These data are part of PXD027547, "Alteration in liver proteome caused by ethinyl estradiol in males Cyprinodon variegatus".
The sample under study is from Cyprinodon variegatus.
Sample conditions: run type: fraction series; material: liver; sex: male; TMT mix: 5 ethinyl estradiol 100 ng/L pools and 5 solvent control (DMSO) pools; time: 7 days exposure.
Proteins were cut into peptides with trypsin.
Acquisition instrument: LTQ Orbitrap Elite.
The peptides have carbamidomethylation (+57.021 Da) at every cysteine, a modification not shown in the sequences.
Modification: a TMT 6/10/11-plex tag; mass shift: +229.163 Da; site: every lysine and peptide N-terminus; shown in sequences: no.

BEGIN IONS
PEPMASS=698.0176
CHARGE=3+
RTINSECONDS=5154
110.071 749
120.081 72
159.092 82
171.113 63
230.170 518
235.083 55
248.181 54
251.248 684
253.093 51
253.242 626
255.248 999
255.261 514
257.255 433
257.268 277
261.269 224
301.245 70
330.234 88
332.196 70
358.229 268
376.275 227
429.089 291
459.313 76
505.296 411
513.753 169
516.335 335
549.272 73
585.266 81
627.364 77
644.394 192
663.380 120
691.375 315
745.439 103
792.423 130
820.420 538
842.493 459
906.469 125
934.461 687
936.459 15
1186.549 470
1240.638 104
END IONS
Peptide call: QFWENHDPTQGM[+15.9949]K
Probability: 0.99
Calculated mass: 2091.0250 Da; Mass error: +2.9 ppm; Matched intensity: 55%; Cleavages seen: 7 of 12; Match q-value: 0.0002; Protein's organism: Cyprinodon variegatus; Order taken from the database: H6-D7, P8-M12
Explained peaks: 376.275 (y1+) | 358.229 (b1+) | 505.296 (b2+) | 691.375 (b3+) | 820.420 (b4+) | 934.461 (b5+) | 1186.549 (b7+) | 459.313 (y2-CH4SO+) | 516.335 (y3-CH4SO+) | 644.394 (y4-CH4SO+) | 745.439 (y5-CH4SO+) | 842.493 (y6-CH4SO+) | 585.266 (b7-NH3++) | 330.234 (a1+) | 663.380 (a3+) | 792.423 (a4+) | 906.469 (a5+) | 110.071 (immonium H) | 120.081 (immonium F) | 159.092 (immonium W) | 230.170 (whole tag)